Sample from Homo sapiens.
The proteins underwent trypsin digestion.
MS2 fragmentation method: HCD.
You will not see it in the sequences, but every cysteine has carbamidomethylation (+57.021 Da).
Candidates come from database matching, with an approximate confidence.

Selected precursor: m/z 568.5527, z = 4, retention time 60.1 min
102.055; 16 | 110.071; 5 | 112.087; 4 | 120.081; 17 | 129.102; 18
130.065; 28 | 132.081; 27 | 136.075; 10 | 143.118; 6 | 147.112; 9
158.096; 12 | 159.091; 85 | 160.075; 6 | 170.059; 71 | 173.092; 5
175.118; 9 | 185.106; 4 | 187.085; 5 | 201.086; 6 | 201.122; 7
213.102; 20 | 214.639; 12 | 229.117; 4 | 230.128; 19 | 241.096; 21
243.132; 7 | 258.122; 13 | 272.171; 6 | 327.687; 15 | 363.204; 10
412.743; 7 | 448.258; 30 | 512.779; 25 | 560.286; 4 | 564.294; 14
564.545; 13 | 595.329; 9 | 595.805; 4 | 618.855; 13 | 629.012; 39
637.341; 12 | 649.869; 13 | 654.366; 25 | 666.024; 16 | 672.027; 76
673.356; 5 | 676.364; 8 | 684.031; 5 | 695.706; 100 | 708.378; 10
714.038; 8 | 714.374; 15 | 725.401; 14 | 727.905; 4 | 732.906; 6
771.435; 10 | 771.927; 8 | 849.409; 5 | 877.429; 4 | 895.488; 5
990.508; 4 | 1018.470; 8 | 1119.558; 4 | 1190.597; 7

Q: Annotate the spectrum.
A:
mz,ion
102.055,imm(E)
112.087,imm(R-17)
136.075,imm(Y)
159.091,imm(W)
173.092,int. AE-28
175.118,y1
201.086,int. AE
201.122,int. LD-28
214.639,y3(2+)
229.117,int. LD
230.128,a2
243.132,int. LE
258.122,b2
272.171,y2
327.687,y5(2+)
363.204,y6(2+)
412.743,y7(2+)
448.258,y8(2+)
512.779,y9(2+)
564.294,precursor-17(4+)
564.545,precursor-17(4+) M+1
595.329,y15(3+)
618.855,y11(2+)
629.012,y16(3+)
637.341,y5-17
654.366,y5
672.027,y17(3+)
676.364,y12(2+)
695.706,y18(3+)
708.378,y6-17
725.401,y6
732.906,y13(2+)

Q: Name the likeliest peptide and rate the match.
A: WAETYRLDVLEAVAPERPR
Estimated confidence: firm, 99%
Runners-up: none found

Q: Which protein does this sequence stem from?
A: Zinc finger MYND domain-containing protein 10 (ZMYND10, O75800), residues 375 to 393.

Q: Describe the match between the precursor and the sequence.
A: Calc. m/z 568.5525, error +0.4 ppm.

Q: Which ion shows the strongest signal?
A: What appears at m/z 695.706 is y18(3+), namely the last 18 residues (AETYRLDVLEAVAPERPR), charge 3+.

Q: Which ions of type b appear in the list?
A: b2.